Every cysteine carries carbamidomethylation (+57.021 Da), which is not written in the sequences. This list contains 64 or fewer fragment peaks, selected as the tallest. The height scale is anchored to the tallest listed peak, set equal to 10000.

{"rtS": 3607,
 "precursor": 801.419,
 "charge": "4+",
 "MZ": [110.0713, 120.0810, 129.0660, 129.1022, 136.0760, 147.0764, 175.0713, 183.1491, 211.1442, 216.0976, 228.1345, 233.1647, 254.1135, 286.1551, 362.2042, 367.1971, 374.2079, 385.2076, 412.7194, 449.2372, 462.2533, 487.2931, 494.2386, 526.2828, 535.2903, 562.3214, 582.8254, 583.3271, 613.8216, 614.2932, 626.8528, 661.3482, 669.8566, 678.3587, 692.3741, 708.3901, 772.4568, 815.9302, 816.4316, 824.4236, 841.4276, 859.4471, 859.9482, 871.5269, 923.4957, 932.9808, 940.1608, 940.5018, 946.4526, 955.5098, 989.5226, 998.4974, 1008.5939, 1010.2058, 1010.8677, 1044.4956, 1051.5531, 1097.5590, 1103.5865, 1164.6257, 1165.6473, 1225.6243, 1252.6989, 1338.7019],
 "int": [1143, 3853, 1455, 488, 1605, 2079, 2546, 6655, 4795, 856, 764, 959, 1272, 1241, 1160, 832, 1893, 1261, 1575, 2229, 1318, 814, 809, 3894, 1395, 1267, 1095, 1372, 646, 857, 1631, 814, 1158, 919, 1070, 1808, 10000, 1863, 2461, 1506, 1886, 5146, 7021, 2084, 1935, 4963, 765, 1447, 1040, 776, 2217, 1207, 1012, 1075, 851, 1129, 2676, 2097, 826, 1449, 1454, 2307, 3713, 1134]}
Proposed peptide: SSPLYLAHEVQLFSSQYPFHVPLLSSQK
Reliability: 99%
Other contenders: none in contention
PTMs: none
Monoisotopic mass: 3201.6499 Da
Protein: Lymphotoxin-alpha (LTA, P01374)
Location: 126-153
Taxon: Homo sapiens
Precursor neutral mass: 3201.647 Da
Residues whose order the peaks leave open: P3-L4, Y5-L6, H8-E9, S15-Q16, P18-F19, P22-L23, S26-K28
Fragment assignments: Imm-H 110.0713, Imm-F 120.0810, y1-H2O 129.1022, Imm-Y 136.0760, a2 147.0764, b2 175.0713, internal PL-CO 183.1491, internal PL 211.1442, internal SQ 216.0976, internal VQ 228.1345, b3-H2O 254.1135, y3 362.2042, b4-H2O 367.1971, internal PLY 374.2079, b4 385.2076, y4 449.2372, internal PLYL 487.2931, internal HEVQ 494.2386, y5 562.3214, y11++ 626.8528, b6 661.3482, b12++ 669.8566, y12++ 708.3901, y7 772.4568, y14++ 815.9302, y14++ isotope 816.4316, y21+++ 824.4236, y15++ 859.4471, y15++ isotope 859.9482, y8 871.5269, y16++ 932.9808, y24+++ 940.1608, y24+++ isotope 940.5018, y17++ 989.5226, b9 998.4974, y9 1008.5939, y26+++ 1010.2058, b10 1097.5590, b11 1225.6243, y11 1252.6989, b12 1338.7019

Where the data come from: organism=Homo sapiens. The peptide ions were fragmented by HCD.